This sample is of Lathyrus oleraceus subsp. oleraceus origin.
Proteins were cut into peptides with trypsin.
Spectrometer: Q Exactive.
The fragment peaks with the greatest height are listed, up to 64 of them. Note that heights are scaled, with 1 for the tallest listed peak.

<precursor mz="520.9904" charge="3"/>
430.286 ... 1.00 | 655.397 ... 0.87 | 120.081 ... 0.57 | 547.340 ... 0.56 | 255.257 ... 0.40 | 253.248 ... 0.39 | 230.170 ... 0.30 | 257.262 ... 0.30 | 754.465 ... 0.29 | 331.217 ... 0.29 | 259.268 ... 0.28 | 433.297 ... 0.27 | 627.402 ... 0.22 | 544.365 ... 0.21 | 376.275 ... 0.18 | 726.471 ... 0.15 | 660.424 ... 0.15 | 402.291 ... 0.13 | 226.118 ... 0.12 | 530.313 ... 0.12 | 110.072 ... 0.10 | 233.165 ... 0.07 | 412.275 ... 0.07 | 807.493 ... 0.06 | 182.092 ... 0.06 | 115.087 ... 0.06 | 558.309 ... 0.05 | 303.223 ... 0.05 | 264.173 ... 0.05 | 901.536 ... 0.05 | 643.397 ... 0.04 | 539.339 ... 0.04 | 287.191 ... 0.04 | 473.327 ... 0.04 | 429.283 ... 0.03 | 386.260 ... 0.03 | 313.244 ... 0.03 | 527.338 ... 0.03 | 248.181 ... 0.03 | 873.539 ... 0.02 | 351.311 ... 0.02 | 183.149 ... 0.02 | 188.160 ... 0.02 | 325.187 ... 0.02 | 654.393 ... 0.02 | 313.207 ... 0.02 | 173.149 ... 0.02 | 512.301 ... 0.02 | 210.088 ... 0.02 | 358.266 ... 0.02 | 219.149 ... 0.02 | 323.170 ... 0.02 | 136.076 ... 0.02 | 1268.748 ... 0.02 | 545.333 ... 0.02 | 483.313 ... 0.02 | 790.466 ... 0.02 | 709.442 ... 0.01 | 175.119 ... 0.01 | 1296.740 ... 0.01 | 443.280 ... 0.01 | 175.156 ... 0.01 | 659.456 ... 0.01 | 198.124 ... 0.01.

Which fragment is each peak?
{"376.28": "y(1)", "433.30": "y(2)", "547.34": "y(3)", "660.42": "y(4)", "807.49": "y(5)", "331.22": "b(1)", "430.29": "b(2)", "527.34": "b(3)", "655.40": "b(4)", "754.47": "b(5)", "901.54": "b(6)", "358.27": "y(1)-H2O", "530.31": "y(3)-NH3", "643.40": "y(4)-NH3", "790.47": "y(5)-NH3", "412.28": "b(2)-H2O", "303.22": "a(1)", "402.29": "a(2)", "627.40": "a(4)", "726.47": "a(5)", "873.54": "a(6)", "198.12": "int(PQ-CO)", "226.12": "int(PQ)", "325.19": "int(VPQ)", "120.08": "Imm-F", "230.17": "whole tag"}

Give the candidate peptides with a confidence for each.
{"(+229.16)-TVPQVFINGK(+229.16)": "high, 99%"}

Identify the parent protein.
Glutaredoxin-C4 (KIW84_013931, A0A9D5GYG8, Pisum sativum), residues 96 to 105.